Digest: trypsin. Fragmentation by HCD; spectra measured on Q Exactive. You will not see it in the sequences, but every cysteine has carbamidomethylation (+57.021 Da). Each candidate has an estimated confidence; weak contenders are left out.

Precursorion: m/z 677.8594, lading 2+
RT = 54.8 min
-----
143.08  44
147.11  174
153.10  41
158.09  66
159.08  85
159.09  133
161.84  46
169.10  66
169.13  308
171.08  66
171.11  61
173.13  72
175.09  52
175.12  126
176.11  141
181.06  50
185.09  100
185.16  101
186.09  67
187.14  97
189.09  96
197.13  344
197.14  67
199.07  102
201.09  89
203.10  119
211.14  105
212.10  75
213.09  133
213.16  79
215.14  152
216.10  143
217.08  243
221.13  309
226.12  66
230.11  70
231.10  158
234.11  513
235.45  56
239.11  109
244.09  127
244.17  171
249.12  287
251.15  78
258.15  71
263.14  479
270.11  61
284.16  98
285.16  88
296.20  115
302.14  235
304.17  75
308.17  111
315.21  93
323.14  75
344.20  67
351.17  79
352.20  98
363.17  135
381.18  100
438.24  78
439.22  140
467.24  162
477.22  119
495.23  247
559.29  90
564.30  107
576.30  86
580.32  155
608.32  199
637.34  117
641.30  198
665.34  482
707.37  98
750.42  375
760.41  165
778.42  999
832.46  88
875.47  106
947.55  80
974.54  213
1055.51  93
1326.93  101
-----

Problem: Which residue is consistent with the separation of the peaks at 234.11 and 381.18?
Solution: The difference is 147.07, which corresponds to phenylalanine (F), residue mass 147.07.

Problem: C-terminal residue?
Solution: N (asparagine).

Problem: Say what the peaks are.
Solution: 778.42 = b(8) | 234.11 = y(2) | 665.34 = b(7) | 750.42 = a(8) | 495.23 = b(5) | 217.08 = y(2)-NH3 | 974.54 = b(10) | 608.32 = b(6) | 760.41 = b(8)-H2O | 467.24 = a(5) | 580.32 = a(6) | 216.10 = y(2)-H2O | 363.17 = y(3)-H2O | 477.22 = b(5)-H2O | 637.34 = a(7) | 308.17 = int HLG | 239.11 = b(3)-H2O | 875.47 = b(9) | 381.18 = y(3) | 352.20 = int THL | 559.29 = y(5)-H2O | 438.24 = b(9)++ | 344.20 = int PVF

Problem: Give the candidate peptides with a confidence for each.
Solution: {"AGQTHLGLPVFTN": 0.99}

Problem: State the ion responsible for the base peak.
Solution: That's b(8) at m/z 778.42, in other words the first 8 residues (AGQTHLGL), charge 1+.